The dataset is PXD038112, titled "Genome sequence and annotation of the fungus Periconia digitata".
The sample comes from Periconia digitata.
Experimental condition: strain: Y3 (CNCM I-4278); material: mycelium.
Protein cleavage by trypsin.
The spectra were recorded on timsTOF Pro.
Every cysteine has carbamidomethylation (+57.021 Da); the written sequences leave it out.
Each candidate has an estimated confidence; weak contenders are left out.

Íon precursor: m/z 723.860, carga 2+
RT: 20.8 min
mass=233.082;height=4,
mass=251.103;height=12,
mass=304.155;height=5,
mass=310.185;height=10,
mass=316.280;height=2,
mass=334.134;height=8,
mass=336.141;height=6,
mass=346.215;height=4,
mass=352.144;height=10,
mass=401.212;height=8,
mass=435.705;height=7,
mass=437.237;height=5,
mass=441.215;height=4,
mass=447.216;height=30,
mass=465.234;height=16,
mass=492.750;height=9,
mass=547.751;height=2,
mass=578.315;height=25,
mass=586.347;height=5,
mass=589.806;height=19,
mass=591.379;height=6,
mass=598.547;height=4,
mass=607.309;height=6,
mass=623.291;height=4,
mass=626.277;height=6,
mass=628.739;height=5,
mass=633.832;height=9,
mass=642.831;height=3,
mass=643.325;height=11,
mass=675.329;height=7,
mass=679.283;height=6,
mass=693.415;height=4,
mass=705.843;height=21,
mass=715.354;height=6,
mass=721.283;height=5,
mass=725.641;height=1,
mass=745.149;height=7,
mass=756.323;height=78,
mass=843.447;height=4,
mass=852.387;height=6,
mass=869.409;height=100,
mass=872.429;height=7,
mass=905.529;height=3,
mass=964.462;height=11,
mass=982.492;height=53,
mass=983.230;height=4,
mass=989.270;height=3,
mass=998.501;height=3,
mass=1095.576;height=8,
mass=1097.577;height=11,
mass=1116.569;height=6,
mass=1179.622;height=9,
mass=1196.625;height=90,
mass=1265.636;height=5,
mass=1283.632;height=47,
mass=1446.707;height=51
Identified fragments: {"251.103": "b2", "334.134": "b3-H2O", "352.144": "b3", "437.237": "a4", "441.215": "y3", "447.216": "b4-H2O", "465.234": "b4", "578.315": "b5", "589.806": "y10-H2O++", "623.291": "y5-H2O", "715.354": "p-NH3++", "756.323": "y6", "852.387": "y7-NH3", "869.409": "y7", "982.492": "y8", "1095.576": "y9", "1196.625": "y10", "1265.636": "y11-H2O"}
Proposed peptide: YSTIILDEAHER, very strong
PTMs: none
Elemental formula: C63H99N17O22
Calculated monoisotopic mass: 1445.7151 Da
Share of listed intensity explained: 60%
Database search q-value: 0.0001
Protein: RNA helicase (PDIGIT_LOCUS687, A0A9W4XDB7)